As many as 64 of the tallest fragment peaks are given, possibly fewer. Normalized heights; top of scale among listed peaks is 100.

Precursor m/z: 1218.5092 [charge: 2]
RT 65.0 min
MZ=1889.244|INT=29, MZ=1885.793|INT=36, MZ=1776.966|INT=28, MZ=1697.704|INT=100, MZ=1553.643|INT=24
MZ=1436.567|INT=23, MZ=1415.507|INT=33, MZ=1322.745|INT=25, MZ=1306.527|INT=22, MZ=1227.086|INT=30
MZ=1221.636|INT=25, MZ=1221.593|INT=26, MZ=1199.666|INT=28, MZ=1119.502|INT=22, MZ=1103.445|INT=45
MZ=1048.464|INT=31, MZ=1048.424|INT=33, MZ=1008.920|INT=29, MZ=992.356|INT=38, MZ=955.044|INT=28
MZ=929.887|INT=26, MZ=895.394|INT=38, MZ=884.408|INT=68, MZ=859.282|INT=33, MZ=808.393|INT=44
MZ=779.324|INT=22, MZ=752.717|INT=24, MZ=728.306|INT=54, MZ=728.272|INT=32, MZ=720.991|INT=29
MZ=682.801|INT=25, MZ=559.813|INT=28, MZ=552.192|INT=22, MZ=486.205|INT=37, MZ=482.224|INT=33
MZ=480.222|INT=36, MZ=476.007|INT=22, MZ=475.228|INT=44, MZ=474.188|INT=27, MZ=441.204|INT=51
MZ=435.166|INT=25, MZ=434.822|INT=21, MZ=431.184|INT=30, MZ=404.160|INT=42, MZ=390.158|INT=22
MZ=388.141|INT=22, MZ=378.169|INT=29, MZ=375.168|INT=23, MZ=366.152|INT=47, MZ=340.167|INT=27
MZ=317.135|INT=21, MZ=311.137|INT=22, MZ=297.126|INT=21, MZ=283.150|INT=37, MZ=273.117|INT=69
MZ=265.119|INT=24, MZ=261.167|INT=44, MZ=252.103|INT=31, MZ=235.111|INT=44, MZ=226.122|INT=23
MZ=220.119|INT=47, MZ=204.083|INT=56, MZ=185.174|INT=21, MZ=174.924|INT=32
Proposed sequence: SGQMFSTGSGNTYAYGVMDSGYR (prob. 80%)
Neutral mass: 2435.004 Da
Peak identities:
mz,ion
273.117,b3
404.160,b4
682.801,y12-H2O^2+
728.306,y6
884.408,y8
1553.643,y14
1697.704,y16
1885.793,y18

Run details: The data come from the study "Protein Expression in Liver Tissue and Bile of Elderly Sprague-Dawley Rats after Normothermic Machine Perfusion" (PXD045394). The analysed material came from Rattus norvegicus. Recorded for this sample: strain: Sprague-Dawley; material: liver tissue. The digesting enzyme was trypsin. The data come from impact II.